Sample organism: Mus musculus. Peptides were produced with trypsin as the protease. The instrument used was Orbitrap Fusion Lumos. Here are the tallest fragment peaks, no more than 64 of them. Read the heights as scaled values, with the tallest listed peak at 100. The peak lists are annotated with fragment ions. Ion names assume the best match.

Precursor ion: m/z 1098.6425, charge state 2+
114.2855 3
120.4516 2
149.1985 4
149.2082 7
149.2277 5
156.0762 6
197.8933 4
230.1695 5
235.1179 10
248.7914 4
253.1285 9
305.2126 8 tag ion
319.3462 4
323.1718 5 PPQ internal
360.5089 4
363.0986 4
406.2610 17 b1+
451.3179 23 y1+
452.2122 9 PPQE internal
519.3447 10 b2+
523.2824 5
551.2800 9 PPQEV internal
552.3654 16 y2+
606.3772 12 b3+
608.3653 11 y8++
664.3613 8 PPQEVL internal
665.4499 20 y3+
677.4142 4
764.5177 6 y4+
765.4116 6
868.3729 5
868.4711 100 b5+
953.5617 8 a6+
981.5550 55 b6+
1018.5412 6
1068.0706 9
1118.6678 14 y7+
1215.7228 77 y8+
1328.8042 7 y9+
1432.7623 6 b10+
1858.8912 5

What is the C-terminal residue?
That is lysine (K).

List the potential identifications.
[+304.2071]-TISFDIPPQEVLTK[+304.2071], firm, 99%

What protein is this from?
Stomatin (Stom, P54116), residues 98 to 111.

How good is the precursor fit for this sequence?
Theory gives m/z 1098.6422; the error is then +0.3 ppm.

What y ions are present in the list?
y1, y2, y3, y4, y7, y8 and y9.